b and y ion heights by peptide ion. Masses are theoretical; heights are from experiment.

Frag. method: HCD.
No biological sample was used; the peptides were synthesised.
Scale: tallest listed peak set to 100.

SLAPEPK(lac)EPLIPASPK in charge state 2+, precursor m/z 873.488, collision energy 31
(1545.852 5) [y14]
(1474.815 11) [y13]
(1377.762 1) [y12]
(1248.720 25) [y11]
(1247.688 5) [b11]
(1151.667 7) [y10]
(1134.604 1) [b10]
(951.551 20) [y9]
(924.467 2) [b8]
(822.508 48) [y8]
(773.430 9) [y14++]
(737.911 27) [y13++]
(708.393 1) [b13++]
(624.864 90) [y11++]
(624.348 1) [b11++]
(612.372 10) [y6]
(595.309 2) [b6]
(576.337 6) [y10++]
(499.287 100) [y5]
(498.256 4) [b5]
(369.213 4) [b4]
(331.198 25) [y3]
(272.160 32) [b3]
(244.166 33) [y2]
(201.123 66) [b2]
(147.113 26) [y1]

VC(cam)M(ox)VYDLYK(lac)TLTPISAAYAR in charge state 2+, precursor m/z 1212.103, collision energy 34
(1917.996 15) [y16]
(1754.932 20) [y15]
(1639.905 14) [y14]
(1526.821 53) [y13]
(1363.758 56) [y12]
(1260.564 10) [b9]
(1163.642 76) [y11]
(1062.594 34) [y10]
(949.510 60) [y9]
(848.462 100) [y8]
(638.326 17) [y6]
(551.294 7) [y5]
(480.257 9) [y4]
(409.219 11) [y3]
(246.156 8) [y2]
(175.119 26) [y1]

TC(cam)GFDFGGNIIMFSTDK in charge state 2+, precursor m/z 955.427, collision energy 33
(1648.768 16) [y15]
(1591.746 5) [y14]
(1444.678 26) [y13]
(1329.651 29) [y12]
(1182.582 68) [y11]
(1125.561 19) [y10]
(1069.441 4) [b10]
(1068.539 11) [y9]
(956.357 3) [b9]
(954.496 15) [y8]
(841.412 55) [y7]
(728.328 100) [y6]
(597.288 80) [y5]
(581.202 14) [b5]
(466.175 4) [b4]
(450.219 78) [y4]
(363.187 32) [y3]
(319.107 64) [b3]
(262.140 27) [y2]
(262.086 86) [b2]
(147.113 23) [y1]